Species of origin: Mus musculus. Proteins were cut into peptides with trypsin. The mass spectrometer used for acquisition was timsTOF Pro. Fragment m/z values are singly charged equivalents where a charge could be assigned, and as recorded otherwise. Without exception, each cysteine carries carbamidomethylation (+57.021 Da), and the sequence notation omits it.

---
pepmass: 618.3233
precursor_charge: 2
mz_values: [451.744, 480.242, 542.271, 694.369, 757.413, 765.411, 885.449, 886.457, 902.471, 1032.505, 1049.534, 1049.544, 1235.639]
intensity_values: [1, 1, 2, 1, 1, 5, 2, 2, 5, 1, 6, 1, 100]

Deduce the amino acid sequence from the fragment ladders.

The 2+ precursor at m/z 618.3233 corresponds to a neutral mass of 1234.632 Da.

y ions in order from the C-terminus, measured from water plus a proton (19.018):
y? 480.242: +461.224 = an open gap
y? 694.369: +214.127 = a gap that fits L/I + T (order open)
y? 765.411: +71.042 = A
y? 902.471: +137.060 = H
y? 1049.544: +147.073 = F
The gap from the last y ion to the whole peptide (MH+) is 186.10, which corresponds to a gap that fits W, or S + V (order open)

b series, read from the N-terminus, beginning at a proton (1.007):
b? 542.271: +541.264 = an open gap
b? 885.449: +343.178 = an open gap
b? 1032.505: +147.056 = F
(MH+ - H2O) less the final b ion: 185.12 = a gap that fits G + K (order open)

The complement of y 480.242 lies 129.04 from b 885.449: E

From these steps alone: <186.10>FHA<214.127>EF<185.12>.

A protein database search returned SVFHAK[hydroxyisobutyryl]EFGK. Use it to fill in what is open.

186.10: SV, 186.100 by calculation
214.127: K[hydroxyisobutyryl], 214.132 by calculation
185.12: GK, 185.116 by calculation
Its calculated mass is 1234.635 Da, and the precursor gives 1234.632.

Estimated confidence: 90%
Fragment matches: {"y4": 480.242, "y5": 694.369, "y6": 765.411, "y7": 902.471, "y7^2+": 451.744, "y8": 1049.544, "b5": 542.271, "b7": 885.449, "b8": 1032.505, "prec": 1235.639, "b7 13C": 886.457}